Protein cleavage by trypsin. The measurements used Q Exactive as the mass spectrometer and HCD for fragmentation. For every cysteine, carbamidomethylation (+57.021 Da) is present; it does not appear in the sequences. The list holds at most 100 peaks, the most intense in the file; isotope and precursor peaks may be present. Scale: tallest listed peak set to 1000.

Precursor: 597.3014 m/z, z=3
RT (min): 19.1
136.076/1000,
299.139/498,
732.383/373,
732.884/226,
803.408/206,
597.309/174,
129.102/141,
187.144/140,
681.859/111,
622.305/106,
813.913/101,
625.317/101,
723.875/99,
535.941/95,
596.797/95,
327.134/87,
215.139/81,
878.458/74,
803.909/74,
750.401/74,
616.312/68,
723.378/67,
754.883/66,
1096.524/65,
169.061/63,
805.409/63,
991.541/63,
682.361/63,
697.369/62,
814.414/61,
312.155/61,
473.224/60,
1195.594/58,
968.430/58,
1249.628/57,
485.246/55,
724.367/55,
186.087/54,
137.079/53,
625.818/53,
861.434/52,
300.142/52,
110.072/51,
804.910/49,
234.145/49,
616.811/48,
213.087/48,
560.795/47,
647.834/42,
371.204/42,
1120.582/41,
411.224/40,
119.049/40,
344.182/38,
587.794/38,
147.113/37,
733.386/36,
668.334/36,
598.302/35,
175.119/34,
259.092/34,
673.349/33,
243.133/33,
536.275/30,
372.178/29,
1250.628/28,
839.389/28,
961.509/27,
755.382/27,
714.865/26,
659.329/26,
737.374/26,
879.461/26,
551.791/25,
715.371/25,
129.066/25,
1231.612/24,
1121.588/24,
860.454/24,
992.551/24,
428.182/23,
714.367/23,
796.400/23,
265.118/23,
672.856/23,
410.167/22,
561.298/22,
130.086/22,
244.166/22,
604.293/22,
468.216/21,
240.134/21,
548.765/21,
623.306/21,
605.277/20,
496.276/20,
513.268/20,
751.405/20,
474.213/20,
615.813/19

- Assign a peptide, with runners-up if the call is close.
  YYTLEEIQKHNHSK (near certain)

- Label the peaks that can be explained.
  imm H = 110.072 | y1-18 = 129.102 | y1-17 = 130.086 | imm Y = 136.076 | imm Y 13C = 137.079 | y1 = 147.113 | internal-TL-28 = 187.144 | internal-TL = 215.139 | y2 = 234.145 | internal-LE = 243.133 | internal-EE = 259.092 | internal-YT = 265.118 | a2 = 299.139 | a2 13C = 300.142 | b2 = 327.134 | internal-TLE = 344.182 | y3 = 371.204 | internal-LEE = 372.178 | b3-18 = 410.167 | b3 = 428.182 | y4-17 = 468.216 | internal-TLEE = 473.224 | y4 = 485.246 | y8^2+ = 496.276 | y9-18^2+ = 551.791 | y9^2+ = 560.795 | y9^2+ 13C = 561.298 | y5-18 = 604.293 | y5-17 = 605.277 | y10-18^2+ = 616.312 | y10-18^2+ 13C = 616.811 | y5 = 622.305 | y5 13C = 623.306 | y10^2+ = 625.317 | y10^2+ 13C = 625.818 | y11-18^2+ = 672.856 | y11-17^2+ = 673.349 | y11^2+ = 681.859 | y11^2+ 13C = 682.361 | y12-18^2+ = 723.378 | y12-17^2+ = 723.875 | y12^2+ = 732.383 | y12^2+ 13C = 732.884 | y12^2+ 13C2 = 733.386 | y6 = 750.401 | y6 13C = 751.405 | y13-17^2+ = 805.409 | y13^2+ = 813.913 | y13^2+ 13C = 814.414 | y7-18 = 860.454 | y7-17 = 861.434 | y7 = 878.458 | y7 13C = 879.461 | y8 = 991.541 | y8 13C = 992.551 | y9 = 1120.582 | y9 13C = 1121.588 | y10-18 = 1231.612 | y10 = 1249.628 | y10 13C = 1250.628
Probable co-eluting peptide: GQPDVVVKEDEEYKR/3 at m/z 597.64, with y1 = 175.119 | b2 = 186.087 | y6 = 839.389 | y7 = 968.430 | y8 = 1096.524 | y9 = 1195.594